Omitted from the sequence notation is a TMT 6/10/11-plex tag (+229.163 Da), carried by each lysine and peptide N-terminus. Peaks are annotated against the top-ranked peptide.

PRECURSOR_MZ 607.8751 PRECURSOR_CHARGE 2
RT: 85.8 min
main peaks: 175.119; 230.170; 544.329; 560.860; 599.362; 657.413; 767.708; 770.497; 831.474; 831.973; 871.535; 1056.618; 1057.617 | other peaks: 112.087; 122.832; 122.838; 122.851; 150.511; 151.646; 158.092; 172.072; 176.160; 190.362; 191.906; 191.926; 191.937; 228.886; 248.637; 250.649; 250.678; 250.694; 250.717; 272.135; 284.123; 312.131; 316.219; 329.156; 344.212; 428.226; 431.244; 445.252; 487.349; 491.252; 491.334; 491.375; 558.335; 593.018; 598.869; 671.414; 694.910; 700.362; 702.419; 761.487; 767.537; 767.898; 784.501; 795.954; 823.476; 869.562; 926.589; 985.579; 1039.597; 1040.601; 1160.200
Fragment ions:
175.119  y(1) +R
445.252  y(4) +VGN
558.335  y(5) +I
671.414  y(6) +L
784.501  y(7) +L
871.535  y(8) +S
344.212  b(1) +N
431.244  b(2) +S
544.329  b(3) +L
657.413  b(4) +L
770.497  b(5) +I
869.562  b(6) +V
926.589  b(7) +G
158.092  y(1)-NH3
272.135  y(2)-NH3
329.156  y(3)-NH3
428.226  y(4)-NH3
316.219  a(1)
598.869  prec-H2O^2
599.362  prec-NH3^2
112.087  imm(R-NH3)
230.170  cleaved tag
Interpretation: NSLLIVGNR
Conf.: almost certain, 99%
Close rivals: none in contention
PTMs: only the fixed ones | Formula: C50[13C]4H96N15[15N]O15 | Precursor error: +0.9 ppm | Share of listed intensity explained: 44% | Bonds covered: 8 of 8 | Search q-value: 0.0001 | From protein: CBS domain-containing protein (BWR10_03565, A0A0E3CN07) | Residues: 116-124 | Protein's organism: Lacticaseibacillus rhamnosus

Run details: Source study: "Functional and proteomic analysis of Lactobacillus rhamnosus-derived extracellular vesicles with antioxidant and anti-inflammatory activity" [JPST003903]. The sample material stems from Lacticaseibacillus rhamnosus. Recorded for this sample: strain: BS-Pro-8 (KCTC 15876BP); material: bacterial vesicles (extracellular vesicles and cell-derived vesicles, pooled); method: TMT 6-plex, nano-LC C18, Orbitrap Exploris 480; tmt channels: extracellular vesicles and cell-derived vesicles. The protease here was trypsin. Note that fragmentation was by HCD.